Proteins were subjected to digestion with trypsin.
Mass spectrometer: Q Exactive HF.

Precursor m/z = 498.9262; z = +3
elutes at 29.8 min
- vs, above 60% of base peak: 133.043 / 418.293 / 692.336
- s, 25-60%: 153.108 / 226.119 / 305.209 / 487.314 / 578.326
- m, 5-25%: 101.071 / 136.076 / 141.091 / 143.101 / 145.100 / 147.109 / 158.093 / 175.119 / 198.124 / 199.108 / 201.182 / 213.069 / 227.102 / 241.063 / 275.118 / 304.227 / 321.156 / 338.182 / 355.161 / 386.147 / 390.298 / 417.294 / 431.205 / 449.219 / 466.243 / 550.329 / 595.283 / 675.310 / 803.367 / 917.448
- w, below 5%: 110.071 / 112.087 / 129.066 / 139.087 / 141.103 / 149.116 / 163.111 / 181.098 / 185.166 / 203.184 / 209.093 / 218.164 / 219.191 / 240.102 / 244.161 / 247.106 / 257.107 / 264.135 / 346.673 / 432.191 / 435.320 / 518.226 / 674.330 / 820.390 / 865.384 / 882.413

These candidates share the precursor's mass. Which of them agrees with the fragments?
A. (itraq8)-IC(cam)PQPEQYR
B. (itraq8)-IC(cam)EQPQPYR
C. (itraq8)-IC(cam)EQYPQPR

A
Matched b and y ions: 10 for A, 5 for B and 4 for C.

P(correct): 0.99
Fragment matches: 101.07: imm. Q; 112.09: imm. R-NH3; 133.04: imm. C(cam); 136.08: imm. Y; 158.09: y1-NH3; 175.12: y1; 198.12: internal-PQ-CO; 199.11: internal-PE-CO; 209.09: internal-PE-H2O; 226.12: internal-PQ; 227.10: internal-PE; 321.16: y2-NH3; 338.18: y2; 346.67: y5++; 355.16: internal-QPE; 386.15: internal-C(cam)PQ; 390.30: a1; 418.29: b1; 449.22: y3-NH3; 466.24: y3; 518.23: internal-PEQY; 550.33: a2; 578.33: b2; 595.28: y4; 674.33: y5-H2O; 675.31: y5-NH3; 692.34: y5; 803.37: y6-NH3; 820.39: y6; 917.45: y7